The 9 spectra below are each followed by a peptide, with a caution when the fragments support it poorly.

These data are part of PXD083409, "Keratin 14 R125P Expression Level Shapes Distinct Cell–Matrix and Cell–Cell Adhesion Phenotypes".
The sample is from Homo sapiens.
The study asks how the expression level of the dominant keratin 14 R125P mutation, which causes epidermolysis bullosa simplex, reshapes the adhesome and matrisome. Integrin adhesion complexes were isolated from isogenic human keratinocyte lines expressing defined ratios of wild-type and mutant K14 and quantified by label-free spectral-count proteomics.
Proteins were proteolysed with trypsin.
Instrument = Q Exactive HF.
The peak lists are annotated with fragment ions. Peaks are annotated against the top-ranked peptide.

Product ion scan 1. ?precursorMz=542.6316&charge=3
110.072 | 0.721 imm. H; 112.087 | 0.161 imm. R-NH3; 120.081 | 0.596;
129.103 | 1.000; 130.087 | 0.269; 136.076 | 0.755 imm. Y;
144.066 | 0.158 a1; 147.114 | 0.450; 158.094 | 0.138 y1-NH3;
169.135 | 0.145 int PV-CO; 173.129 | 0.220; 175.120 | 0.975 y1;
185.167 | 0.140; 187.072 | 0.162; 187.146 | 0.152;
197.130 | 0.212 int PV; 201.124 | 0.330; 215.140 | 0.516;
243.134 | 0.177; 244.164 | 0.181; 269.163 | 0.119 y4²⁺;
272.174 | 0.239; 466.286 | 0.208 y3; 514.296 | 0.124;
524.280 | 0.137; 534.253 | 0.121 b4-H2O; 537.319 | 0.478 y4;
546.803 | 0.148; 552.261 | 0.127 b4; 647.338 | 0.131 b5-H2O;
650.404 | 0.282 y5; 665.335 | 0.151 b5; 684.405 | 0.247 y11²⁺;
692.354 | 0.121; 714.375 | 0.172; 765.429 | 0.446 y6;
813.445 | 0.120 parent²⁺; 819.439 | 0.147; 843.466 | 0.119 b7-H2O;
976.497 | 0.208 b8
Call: [Acetyl]-ESHRLPVDIAYKR (likely, 80%)

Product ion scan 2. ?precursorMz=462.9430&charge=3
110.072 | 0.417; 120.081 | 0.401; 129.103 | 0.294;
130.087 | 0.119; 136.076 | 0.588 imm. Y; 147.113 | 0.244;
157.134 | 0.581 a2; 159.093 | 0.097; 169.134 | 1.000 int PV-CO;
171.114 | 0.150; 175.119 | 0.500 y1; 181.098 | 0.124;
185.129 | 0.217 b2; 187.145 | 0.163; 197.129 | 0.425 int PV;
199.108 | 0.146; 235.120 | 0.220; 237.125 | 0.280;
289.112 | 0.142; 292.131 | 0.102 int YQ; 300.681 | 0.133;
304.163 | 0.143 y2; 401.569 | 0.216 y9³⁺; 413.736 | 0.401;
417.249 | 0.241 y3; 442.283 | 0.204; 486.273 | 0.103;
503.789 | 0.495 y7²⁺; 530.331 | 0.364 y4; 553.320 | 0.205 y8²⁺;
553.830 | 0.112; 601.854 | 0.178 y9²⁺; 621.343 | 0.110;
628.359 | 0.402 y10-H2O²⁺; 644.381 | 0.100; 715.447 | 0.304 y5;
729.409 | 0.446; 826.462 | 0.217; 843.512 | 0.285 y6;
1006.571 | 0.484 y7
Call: LAPVYQK[Carbamidomethyl]LLER (very likely, 90%)
Molecular formula: C64H107N17O17; Precursor error: +2.9 ppm

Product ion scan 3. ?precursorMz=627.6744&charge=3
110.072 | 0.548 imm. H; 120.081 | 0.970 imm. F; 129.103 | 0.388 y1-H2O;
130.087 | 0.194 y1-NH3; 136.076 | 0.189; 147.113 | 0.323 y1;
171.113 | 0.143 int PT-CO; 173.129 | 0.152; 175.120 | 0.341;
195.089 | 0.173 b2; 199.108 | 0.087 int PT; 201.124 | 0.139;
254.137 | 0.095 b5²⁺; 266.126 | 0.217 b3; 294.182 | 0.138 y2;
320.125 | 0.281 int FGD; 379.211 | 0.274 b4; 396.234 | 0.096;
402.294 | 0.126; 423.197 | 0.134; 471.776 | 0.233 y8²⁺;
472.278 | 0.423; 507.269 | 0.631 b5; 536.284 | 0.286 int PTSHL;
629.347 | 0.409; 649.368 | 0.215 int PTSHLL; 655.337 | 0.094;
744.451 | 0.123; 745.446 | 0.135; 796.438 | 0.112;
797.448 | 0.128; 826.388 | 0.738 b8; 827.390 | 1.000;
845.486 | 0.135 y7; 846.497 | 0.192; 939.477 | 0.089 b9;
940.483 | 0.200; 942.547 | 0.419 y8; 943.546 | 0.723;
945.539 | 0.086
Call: HGALQFGDIPTSHLLFK (near certain, 99%)
Molecular formula: C88H133N23O23; Precursor error: +3.7 ppm

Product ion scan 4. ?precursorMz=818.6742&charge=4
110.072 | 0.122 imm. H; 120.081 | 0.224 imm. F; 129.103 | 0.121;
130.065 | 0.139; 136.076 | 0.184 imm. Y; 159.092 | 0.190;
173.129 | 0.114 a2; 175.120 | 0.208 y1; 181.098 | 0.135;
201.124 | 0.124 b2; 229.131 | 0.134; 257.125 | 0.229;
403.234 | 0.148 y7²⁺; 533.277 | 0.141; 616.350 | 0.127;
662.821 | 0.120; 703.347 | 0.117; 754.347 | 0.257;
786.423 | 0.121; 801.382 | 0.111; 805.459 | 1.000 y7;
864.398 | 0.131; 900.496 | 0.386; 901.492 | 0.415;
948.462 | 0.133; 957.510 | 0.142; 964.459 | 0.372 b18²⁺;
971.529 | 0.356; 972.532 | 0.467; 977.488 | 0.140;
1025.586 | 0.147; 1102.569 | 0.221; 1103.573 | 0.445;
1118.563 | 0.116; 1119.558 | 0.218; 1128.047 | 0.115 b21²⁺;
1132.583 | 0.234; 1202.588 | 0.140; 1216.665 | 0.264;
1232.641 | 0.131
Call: VTN[Deamidated]NMQRP[Oxidation]GFATHAASINPTELVPYGLSLR (long shot, 20%); VTNNM[Oxidation]QRPGFATHAASIN[Deamidated]PTELVPYGLSLR (long shot, 10%); VTNN[Deamidated]M[Oxidation]QRPGFATHAASINPTELVPYGLSLR (long shot, 10%); VTN[Deamidated]NM[Oxidation]QRPGFATHAASINPTELVPYGLSLR (long shot, 10%)
The doubt is over which residue is modified.

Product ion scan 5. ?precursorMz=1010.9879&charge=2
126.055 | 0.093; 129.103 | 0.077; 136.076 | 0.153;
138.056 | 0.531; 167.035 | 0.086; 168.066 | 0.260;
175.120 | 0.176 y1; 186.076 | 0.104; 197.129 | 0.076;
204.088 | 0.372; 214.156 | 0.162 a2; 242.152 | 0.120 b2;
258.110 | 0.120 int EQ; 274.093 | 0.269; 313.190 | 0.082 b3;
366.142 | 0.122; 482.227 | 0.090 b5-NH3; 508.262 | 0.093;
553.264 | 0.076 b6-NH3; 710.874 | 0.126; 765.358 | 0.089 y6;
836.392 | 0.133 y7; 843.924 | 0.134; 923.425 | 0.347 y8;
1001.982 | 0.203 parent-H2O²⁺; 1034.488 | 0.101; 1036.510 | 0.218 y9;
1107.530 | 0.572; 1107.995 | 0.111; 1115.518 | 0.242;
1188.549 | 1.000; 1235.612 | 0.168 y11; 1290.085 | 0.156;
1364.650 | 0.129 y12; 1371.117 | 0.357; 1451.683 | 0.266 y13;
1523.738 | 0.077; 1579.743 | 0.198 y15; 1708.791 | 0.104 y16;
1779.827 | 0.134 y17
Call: QLAEGASEQALSAQEGFER (near certain, 99%)
Molecular formula: C84H133N25O33; Precursor error: +5.7 ppm

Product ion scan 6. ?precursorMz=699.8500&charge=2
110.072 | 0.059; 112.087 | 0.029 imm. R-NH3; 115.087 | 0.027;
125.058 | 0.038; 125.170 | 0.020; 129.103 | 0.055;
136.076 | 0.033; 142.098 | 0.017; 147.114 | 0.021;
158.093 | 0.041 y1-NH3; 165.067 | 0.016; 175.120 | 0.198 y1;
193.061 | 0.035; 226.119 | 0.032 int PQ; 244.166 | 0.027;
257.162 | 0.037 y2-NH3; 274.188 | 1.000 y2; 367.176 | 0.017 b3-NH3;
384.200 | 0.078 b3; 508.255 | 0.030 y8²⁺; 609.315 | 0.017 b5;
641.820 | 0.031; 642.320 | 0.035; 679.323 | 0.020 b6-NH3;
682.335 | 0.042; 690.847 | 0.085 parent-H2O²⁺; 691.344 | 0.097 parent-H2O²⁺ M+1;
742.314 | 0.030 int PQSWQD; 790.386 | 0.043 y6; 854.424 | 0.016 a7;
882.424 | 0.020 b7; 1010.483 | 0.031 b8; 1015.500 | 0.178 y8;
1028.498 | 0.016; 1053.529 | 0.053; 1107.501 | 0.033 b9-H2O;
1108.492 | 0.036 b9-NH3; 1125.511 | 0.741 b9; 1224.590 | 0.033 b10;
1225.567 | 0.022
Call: [Acetyl]-QGRPQSWQDVR (likely, 80%)

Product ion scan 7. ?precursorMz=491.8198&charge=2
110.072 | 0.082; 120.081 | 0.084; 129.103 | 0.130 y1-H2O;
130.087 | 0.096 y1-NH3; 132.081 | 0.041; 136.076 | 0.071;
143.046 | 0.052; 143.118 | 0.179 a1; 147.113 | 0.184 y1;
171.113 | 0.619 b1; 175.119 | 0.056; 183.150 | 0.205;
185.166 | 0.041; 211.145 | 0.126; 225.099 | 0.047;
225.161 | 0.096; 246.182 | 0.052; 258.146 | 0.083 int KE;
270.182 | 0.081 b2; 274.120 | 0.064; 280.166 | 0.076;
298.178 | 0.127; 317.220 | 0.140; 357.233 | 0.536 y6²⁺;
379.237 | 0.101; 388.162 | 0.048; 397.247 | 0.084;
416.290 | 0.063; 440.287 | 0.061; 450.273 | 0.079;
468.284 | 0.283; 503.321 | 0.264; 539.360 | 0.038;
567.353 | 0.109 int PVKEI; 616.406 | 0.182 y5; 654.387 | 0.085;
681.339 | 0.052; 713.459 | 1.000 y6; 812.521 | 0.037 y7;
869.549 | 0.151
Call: [Acetyl]-KVPVKEIK (very likely, 85%)
Molecular formula: C46H83N11O12; Precursor error: +2.8 ppm

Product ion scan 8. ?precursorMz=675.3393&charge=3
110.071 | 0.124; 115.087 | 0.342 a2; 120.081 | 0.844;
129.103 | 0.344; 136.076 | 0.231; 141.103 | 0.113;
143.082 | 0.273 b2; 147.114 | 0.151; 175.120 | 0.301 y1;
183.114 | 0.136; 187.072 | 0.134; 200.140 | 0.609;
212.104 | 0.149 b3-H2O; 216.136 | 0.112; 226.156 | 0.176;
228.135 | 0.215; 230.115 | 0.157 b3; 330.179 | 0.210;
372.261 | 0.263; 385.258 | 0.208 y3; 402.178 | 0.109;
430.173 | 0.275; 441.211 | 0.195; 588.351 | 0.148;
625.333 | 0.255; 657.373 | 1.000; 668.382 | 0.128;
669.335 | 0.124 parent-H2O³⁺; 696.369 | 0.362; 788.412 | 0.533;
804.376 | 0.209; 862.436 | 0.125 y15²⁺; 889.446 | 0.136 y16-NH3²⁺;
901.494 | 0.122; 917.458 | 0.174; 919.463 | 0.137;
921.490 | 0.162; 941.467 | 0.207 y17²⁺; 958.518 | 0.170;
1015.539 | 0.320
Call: AASASESALQTVIKEDLPR with a calcium ion in place of two protons (+37.947 Da); the site is not settled (toss-up, 40%)

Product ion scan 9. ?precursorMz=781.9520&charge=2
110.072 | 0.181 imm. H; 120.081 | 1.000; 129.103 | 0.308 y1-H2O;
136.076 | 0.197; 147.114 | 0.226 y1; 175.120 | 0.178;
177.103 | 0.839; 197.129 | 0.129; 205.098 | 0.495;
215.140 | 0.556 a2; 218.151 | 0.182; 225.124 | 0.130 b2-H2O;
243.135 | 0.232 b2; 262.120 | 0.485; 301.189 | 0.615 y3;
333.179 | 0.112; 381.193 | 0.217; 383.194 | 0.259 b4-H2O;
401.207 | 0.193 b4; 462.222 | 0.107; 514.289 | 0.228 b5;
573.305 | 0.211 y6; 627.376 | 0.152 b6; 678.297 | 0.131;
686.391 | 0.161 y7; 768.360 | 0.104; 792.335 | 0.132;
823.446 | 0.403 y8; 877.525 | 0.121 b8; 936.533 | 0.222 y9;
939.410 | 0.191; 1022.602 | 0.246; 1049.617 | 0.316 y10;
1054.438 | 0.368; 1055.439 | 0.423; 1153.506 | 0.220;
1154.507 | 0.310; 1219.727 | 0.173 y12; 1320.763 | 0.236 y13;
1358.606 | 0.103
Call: [Acetyl]-SLTGILIHIGSQPGK (very likely, 85%)
Molecular formula: C70H119N19O21; Precursor error: +4.3 ppm